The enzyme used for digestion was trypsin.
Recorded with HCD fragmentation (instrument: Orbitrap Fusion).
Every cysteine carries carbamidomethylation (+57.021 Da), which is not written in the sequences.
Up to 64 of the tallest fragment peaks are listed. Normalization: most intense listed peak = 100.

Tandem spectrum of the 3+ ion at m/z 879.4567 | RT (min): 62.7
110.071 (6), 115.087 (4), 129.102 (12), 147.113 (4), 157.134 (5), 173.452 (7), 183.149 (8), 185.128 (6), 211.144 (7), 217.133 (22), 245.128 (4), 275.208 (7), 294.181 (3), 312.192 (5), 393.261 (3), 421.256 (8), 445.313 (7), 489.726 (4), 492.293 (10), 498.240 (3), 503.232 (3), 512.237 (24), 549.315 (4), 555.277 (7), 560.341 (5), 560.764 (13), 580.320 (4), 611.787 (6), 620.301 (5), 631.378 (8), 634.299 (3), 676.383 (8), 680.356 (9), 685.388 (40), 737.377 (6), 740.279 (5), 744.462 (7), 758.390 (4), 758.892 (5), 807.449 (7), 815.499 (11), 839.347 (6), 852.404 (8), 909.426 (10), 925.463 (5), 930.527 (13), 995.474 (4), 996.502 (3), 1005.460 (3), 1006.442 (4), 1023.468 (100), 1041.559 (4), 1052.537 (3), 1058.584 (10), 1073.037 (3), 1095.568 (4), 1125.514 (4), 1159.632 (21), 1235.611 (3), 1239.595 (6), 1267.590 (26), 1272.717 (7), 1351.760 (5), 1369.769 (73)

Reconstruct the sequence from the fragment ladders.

The uncharged mass of the precursor at m/z 879.4567 (3+) is 2635.348 Da.

y ladder as read from the C-terminus, with water plus a proton (19.018) as the base:
y1 147.113: +128.095 = K
y2 275.208: +128.095 = K
y4 445.313: +170.105 = a gap consistent with A + V, or G + L/I
y5 560.341: +115.028 = D
y6 631.378: +71.037 = A
y7 744.462: +113.084 = L/I
y8 815.499: +71.037 = A
y9 930.527: +115.028 = D
y10 1058.584: +128.057 = Q
y11 1159.632: +101.048 = T
y12 1272.717: +113.085 = L/I
y13 1369.769: +97.052 = P
From: last y ion; to: whole peptide (MH+); difference: 1266.59 = a stretch of undetermined residues

b series, reading in from the N-terminus, initial value a proton (1.007):
b2 185.128: +184.121 = a gap consistent with A + L/I
b4 421.256: +236.128 = a gap consistent with H + V
b5 492.293: +71.037 = A
b6 549.315: +57.022 = G
b7 680.356: +131.041 = M
b8 737.377: +57.021 = G
b9 852.404: +115.027 = tentatively D
b10 909.426: +57.022 = G
b11 1023.468: +114.042 = N
b13 1267.590: +244.122 = a gap consistent with F + P, or L/I + M

Sequence with mass gaps: (184.121 Da)(236.128 Da)AGMG(115.027 Da)GN(244.122 Da)PLTQDALAD(170.105 Da)KK. I and L are not distinguished.

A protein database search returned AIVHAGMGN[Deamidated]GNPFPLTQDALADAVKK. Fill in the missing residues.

AI accounts for the 184.121 gap (calc. 184.121).
VH accounts for the 236.128 gap (calc. 236.127).
N[Deamidated] accounts for the 115.027 gap (calc. 115.027).
PF accounts for the 244.122 gap (calc. 244.121).
AV accounts for the 170.105 gap (calc. 170.106).
Its calculated mass is 2635.343 Da, and the precursor gives 2635.348.

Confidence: 98%
What each peak is: 110.071 imm(H), 129.102 y1-H2O, 147.113 y1, 157.134 a2, 183.149 internal PL-CO, 185.128 b2, 211.144 internal PL, 217.133 internal PF-CO, 245.128 internal PF, 275.208 y2, 294.181 internal PLT-H2O, 312.192 internal PLT, 393.261 a4, 421.256 b4, 445.313 y4, 492.293 b5, 503.232 b11-H2O(2+), 512.237 b11(2+), 549.315 b6, 555.277 internal PLTQD, 560.341 y5, 560.764 b12(2+), 580.320 y11(2+), 631.378 y6, 634.299 b13(2+), 676.383 y13-H2O(2+), 680.356 b7, 685.388 y13(2+), 737.377 b8, 744.462 y7, 807.449 y15(2+), 815.499 y8, 852.404 b9, 909.426 b10, 930.527 y9, 995.474 a11, 1005.460 b11-H2O, 1006.442 b11-NH3, 1023.468 b11, 1041.559 y10-NH3, 1058.584 y10, 1073.037 y21(2+), 1159.632 y11, 1239.595 a13, 1267.590 b13, 1272.717 y12, 1351.760 y13-H2O, 1369.769 y13